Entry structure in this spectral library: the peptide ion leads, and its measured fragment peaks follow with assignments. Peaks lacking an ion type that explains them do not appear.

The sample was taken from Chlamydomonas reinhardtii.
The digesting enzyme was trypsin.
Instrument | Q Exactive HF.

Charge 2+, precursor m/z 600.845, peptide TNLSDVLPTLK
{129.102, 12} y(1)-H2O; {147.113, 6} y(1)
{216.098, 21} b(2); {260.198, 6} y(2)
{312.191, 6} internal LPT; {440.286, 9} y(4)-H2O
{458.298, 73} y(4); {571.382, 22} y(5)
{785.474, 27} y(7); {872.505, 100} y(8)
Certainty: 99%

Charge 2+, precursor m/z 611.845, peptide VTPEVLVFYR
{120.081, 6} immonium F; {136.076, 8} immonium Y
{171.114, 3} internal TP-CO; {173.129, 7} a(2)
{175.119, 9} y(1); {185.165, 3} internal VL-CO
{199.108, 8} internal TP; {201.123, 5} b(2)
{213.161, 4} internal VL; {227.103, 13} internal PE
{326.171, 14} internal PEV; {485.249, 13} y(3)
{584.319, 29} y(4); {697.404, 54} y(5)
{796.468, 100} y(6); {925.517, 49} y(7)
{1022.560, 92} y(8)
Certainty: 99%

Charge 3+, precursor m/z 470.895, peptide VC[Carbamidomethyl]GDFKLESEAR
{120.081, 9} immonium F; {175.119, 10} y(1)
{246.156, 7} y(2); {462.231, 20} y(4)
{576.290, 5} y(10)^2+; {591.274, 41} y(5)
{647.302, 5} y(11)-H2O^2+; {704.357, 100} y(6)
{832.452, 29} y(7); {979.520, 11} y(8)
{1311.600, 20} y(11)
Certainty: 99%

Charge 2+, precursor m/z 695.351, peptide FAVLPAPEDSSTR
{120.080, 2} immonium F; {175.119, 3} y(1)
{219.112, 6} b(2); {318.180, 6} b(3)
{396.181, 3} y(7)^2+; {450.230, 5} y(4)
{791.353, 21} y(7); {959.439, 100} y(9)
Certainty: 95%